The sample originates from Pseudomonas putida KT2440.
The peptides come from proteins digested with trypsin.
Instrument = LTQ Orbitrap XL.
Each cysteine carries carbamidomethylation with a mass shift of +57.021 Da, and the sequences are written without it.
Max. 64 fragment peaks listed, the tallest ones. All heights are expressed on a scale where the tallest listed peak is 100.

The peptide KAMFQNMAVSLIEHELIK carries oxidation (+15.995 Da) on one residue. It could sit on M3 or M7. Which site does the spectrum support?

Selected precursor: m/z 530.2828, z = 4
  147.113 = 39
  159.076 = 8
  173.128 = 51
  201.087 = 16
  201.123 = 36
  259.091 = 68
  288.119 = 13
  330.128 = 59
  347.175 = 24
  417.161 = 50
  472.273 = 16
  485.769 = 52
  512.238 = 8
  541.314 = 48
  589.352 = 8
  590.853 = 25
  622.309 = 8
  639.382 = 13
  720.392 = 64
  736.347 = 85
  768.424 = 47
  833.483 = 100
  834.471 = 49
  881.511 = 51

A fit to b3+ at 347.175, b5+ at 622.309 and b6+ at 736.347 is obtained with M3 and not with M7. The modification is placed on M3, which gives KAM(+15.99)FQNMAVSLIEHELIK.

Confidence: secure
Identified fragments:
147.113  y1+
639.382  y5+
768.424  y6+
881.511  y7+
541.314  y9++
590.853  y10++
347.175  b3+
622.309  b5+
736.347  b6+